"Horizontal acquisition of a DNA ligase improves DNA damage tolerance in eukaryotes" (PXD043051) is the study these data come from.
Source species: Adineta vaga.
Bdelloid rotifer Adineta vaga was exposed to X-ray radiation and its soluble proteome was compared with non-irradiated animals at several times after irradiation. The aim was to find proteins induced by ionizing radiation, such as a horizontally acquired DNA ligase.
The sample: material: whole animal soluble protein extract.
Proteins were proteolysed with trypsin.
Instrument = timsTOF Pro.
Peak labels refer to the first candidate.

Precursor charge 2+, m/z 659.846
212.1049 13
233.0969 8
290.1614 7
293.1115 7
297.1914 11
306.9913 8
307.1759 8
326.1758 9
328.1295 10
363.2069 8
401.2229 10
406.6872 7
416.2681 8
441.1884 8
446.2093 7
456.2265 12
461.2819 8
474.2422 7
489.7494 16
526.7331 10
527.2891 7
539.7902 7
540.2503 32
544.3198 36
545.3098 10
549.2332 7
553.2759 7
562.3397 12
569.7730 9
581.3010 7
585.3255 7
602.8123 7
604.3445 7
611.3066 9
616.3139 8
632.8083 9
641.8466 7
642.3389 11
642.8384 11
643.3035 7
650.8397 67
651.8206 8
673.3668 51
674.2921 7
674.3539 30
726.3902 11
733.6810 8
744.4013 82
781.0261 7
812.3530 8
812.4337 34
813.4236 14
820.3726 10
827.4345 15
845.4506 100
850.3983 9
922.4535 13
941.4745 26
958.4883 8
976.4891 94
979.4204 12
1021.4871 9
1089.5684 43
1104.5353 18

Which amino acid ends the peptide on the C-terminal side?
Arginine, symbol R.

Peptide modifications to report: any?
No, none.

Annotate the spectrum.
212.1049 b2-H2O
233.0969 int(MT)
326.1758 b3-NH3
416.2681 y3
456.2265 b4-H2O
474.2422 b4
527.2891 y4-NH3
544.3198 y4
650.8397 precursor-H2O++
673.3668 y5
726.3902 y6-H2O
744.4013 y6
827.4345 y7-H2O
845.4506 y7
958.4883 y8-H2O
976.4891 y8
1089.5684 y9

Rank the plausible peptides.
{"QTIMTAEQQIR": "99%"}